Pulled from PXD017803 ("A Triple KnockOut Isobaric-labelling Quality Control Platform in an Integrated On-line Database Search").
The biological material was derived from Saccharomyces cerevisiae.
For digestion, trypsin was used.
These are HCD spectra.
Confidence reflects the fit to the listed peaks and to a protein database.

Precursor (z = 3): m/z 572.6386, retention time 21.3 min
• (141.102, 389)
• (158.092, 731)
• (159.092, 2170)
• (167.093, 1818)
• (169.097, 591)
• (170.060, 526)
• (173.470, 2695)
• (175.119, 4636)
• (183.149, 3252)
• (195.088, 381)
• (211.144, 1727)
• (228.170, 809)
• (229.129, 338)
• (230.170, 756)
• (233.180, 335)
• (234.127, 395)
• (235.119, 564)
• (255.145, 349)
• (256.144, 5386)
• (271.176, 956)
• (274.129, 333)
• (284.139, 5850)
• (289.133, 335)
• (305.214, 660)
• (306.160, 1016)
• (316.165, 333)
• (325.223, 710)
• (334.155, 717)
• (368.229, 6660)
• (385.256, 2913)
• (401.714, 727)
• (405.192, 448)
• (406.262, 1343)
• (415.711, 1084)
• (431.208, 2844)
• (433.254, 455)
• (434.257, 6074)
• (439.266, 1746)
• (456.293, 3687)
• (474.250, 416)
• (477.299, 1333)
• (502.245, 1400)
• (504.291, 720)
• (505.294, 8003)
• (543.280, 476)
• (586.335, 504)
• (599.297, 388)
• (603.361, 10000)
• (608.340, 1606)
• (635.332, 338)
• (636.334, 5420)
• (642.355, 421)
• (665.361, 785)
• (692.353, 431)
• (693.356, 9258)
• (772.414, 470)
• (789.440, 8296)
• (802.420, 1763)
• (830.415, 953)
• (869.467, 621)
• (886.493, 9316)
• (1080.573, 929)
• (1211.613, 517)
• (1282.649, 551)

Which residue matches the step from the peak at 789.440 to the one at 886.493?
The spacing comes out at 97.053. That corresponds to proline (P), residue mass 97.053.

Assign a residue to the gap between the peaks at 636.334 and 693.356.
A gap of 57.022 fits glycine (G), residue mass 57.021.

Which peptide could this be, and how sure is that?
{"[iTRAQ8plex]-EAMGHPWFAPIR": 0.99}

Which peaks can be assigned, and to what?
[(175.119, "y1"), (385.256, "y3"), (456.293, "y4"), (603.361, "y5"), (789.440, "y6"), (886.493, "y7"), (1080.573, "y9"), (1211.613, "y10"), (1282.649, "y11"), (434.257, "b1"), (505.294, "b2"), (636.334, "b3"), (693.356, "b4"), (830.415, "b5"), (415.711, "b5 2+"), (158.092, "y1-NH3"), (271.176, "y2-NH3"), (368.229, "y3-NH3"), (439.266, "y4-NH3"), (586.335, "y5-NH3"), (772.414, "y6-NH3"), (869.467, "y7-NH3"), (406.262, "a1"), (477.299, "a2"), (608.340, "a3"), (665.361, "a4"), (802.420, "a5"), (141.102, "internal AP-CO"), (167.093, "internal GH-CO"), (169.097, "internal AP"), (183.149, "internal PI-CO"), (195.088, "internal GH"), (211.144, "internal PI"), (235.119, "internal HP"), (256.144, "internal PW-CO"), (284.139, "internal PW"), (306.160, "internal WF-CO"), (316.165, "internal FAP"), (334.155, "internal WF"), (405.192, "internal WFA"), (431.208, "internal PWF"), (502.245, "internal PWFA"), (599.297, "internal PWFAP"), (159.092, "imm(W)"), (305.214, "whole tag")]

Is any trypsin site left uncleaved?
No.

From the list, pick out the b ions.
b1, b2, b3, b4 and b5.

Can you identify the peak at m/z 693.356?
That's b4 at m/z 693.356, in other words the first 4 residues (EAMG), charge 1+.

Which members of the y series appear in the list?
y1, y3, y4, y5, y6, y7, y9, y10 and y11.